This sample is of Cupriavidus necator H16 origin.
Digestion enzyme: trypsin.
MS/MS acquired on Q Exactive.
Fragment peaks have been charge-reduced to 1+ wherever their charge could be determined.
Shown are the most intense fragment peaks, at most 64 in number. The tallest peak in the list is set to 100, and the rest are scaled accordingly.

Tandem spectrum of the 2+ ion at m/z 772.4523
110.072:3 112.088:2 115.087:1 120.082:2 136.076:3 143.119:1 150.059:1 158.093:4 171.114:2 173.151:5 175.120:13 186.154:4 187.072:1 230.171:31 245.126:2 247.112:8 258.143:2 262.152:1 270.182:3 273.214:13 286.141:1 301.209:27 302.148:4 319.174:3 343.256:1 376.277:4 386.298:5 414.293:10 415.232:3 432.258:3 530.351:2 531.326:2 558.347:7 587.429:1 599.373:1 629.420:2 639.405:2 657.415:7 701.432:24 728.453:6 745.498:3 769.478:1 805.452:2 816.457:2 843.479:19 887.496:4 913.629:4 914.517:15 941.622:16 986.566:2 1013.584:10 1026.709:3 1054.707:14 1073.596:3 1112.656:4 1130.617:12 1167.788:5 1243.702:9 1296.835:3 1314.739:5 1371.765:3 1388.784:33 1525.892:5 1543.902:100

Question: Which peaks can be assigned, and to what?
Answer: 112.088 = imm. R-NH3; 143.119 = int IG-CO; 158.093 = y1-NH3+; 171.114 = int IG; 175.120 = y1+; 187.072 = int AD; 230.171 = whole tag; 245.126 = y2-NH3+; 258.143 = int IGS; 262.152 = y2+; 270.182 = int AVV; 273.214 = a1+; 286.141 = int VAD; 301.209 = b1+; 302.148 = y3-NH3+; 319.174 = y3+; 386.298 = a2+; 414.293 = b2+; 415.232 = y4-NH3+; 432.258 = y4+; 530.351 = a4+; 531.326 = y5+; 558.347 = b4+; 629.420 = a5+; 639.405 = b5-H2O+; 657.415 = b5+; 701.432 = y7+; 728.453 = b6+; 816.457 = y8+; 843.479 = b7+; 887.496 = y9+; 914.517 = b8+; 986.566 = y10+; 1013.584 = b9+; 1073.596 = y11+; 1112.656 = b10+; 1130.617 = y12+; 1243.702 = y13+; 1543.902 = p+

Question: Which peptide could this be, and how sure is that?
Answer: (+229.16)-AIGSVADAVVIGSR, 99%

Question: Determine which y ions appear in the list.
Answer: y1, y2, y3, y4, y5, y7, y8, y9, y10, y11, y12 and y13.

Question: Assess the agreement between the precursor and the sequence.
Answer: The m/z calculates to 772.4539, so the error is -2.1 ppm.

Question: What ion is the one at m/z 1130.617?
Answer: The signal at m/z 1130.617 corresponds to y12+, namely the last 12 residues (GSVADAVVIGSR), charge 1+.

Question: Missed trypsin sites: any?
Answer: No site was missed.